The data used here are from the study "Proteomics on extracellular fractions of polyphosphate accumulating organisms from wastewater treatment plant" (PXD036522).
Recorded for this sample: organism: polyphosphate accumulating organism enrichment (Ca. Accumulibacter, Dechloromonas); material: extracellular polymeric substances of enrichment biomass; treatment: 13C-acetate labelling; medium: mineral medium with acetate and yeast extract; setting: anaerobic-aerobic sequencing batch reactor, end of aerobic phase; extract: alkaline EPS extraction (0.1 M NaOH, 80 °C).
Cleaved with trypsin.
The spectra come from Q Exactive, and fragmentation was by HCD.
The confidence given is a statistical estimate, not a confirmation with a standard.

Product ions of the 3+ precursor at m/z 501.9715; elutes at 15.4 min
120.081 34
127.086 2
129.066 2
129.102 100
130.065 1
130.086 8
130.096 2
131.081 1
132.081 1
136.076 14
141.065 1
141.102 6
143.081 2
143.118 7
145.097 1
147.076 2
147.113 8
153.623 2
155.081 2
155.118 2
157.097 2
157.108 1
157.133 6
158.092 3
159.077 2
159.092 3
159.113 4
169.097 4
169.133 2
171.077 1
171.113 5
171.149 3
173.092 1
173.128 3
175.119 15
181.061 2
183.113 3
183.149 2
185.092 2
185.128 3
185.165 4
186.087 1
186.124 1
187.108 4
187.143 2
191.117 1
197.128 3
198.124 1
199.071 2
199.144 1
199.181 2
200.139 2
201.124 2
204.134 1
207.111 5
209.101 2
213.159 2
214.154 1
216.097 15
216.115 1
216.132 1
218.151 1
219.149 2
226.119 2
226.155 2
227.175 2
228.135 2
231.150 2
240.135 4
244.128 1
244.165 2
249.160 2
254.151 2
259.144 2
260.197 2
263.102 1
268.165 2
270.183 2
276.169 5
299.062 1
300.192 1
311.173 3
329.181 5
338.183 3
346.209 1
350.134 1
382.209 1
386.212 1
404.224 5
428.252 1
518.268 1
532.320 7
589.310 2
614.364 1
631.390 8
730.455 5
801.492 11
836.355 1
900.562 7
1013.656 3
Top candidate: FKSQIVAVVKQTR 99%
PTMs: none
Elemental formula: C68H118N20O18
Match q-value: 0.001
Neutral mass: 1502.893 Da
Assignments: 175.119 (y1 +R), 404.224 (y3 +QT), 532.320 (y4 +K), 631.390 (y5 +V), 730.455 (y6 +V), 801.492 (y7 +A), 900.562 (y8 +V), 1013.656 (y9 +I), 276.169 (b2 +FK), 157.108 (y1-18), 158.092 (y1-17), 386.212 (y3-18), 614.364 (y5-17), 259.144 (b2-17), 428.252 (b8-18^2), 270.183 (VAV internal), 311.173 (SQI-18 internal), 329.181 (SQI internal), 120.081 (imm F)